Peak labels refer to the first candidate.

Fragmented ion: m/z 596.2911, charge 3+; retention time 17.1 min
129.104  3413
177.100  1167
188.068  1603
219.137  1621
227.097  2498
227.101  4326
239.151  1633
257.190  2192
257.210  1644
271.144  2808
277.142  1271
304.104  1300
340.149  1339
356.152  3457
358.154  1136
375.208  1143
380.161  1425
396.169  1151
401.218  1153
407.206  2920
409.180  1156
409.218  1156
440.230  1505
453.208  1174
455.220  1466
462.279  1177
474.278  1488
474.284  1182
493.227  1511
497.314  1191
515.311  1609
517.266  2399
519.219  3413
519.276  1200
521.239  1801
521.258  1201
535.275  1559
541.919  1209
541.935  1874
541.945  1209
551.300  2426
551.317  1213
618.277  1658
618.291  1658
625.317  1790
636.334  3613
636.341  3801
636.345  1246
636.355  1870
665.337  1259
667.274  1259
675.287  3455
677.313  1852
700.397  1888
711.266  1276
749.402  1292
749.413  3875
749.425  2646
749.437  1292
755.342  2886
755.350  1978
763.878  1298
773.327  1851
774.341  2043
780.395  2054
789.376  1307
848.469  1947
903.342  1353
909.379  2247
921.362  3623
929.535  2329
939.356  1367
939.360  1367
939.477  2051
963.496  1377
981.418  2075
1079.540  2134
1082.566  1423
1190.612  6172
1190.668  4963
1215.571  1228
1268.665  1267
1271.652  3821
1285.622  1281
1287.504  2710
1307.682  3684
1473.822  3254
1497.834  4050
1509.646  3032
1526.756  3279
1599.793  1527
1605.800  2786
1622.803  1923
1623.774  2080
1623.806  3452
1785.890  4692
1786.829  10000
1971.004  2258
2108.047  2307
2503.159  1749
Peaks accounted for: 541.935: y14+++, 618.277: b5, 636.341: y5, 749.425: y6, 763.878: y13++, 774.341: b7-H2O, 921.362: b8-H2O, 1082.566: y9, 1268.665: y11, 1526.756: y13, 1605.800: y14-H2O, 1622.803: b14-NH3, 1623.806: y14
Possible sequences: {"YPEEVSSM(ox)VLTKMKE": 0.99}
Mods: oxidation on M8
Molecular formula: C77H127N17O27S2
Calculated mass: 1785.8529 Da
Protein match: Heat shock cognate 71 kDa protein (HSPA8, P11142)
Measured neutral mass: 1785.851 Da
Order taken from the database: S7-V9, T11-E15

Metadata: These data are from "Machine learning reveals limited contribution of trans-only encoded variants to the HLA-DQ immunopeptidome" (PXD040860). The sample under study is from Homo sapiens. Protease treatment was omitted before the peptides were measured. Tandem mass spectra were obtained on TripleTOF 5600.